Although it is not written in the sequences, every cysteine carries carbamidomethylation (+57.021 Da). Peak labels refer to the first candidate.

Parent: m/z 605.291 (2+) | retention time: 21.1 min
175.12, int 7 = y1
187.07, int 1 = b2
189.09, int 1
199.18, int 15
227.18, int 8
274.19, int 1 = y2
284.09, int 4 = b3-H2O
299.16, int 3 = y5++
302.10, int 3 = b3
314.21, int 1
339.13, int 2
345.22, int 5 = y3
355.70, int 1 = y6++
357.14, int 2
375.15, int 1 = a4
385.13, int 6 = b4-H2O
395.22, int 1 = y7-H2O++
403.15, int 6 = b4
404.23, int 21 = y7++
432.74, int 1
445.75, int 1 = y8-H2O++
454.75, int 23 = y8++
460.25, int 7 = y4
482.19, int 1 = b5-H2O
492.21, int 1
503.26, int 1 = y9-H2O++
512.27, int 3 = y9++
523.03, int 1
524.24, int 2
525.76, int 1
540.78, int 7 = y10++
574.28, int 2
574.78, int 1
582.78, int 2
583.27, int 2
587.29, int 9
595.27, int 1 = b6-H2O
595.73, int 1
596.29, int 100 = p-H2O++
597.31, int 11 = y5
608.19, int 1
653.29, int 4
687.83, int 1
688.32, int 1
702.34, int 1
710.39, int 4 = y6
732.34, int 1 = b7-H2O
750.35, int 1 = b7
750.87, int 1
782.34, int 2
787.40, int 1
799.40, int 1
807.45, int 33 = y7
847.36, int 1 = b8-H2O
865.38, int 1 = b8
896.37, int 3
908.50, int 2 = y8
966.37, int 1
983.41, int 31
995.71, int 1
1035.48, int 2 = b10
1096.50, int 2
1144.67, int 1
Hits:
1) EGDTPLHDAVR | 90%
Chemical formula: C50H80N16O19
Neutral mass: 1208.567 Da

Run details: Recorded for this sample: run type: standard. Fragmentation technique: HCD. Source: synthetic peptides.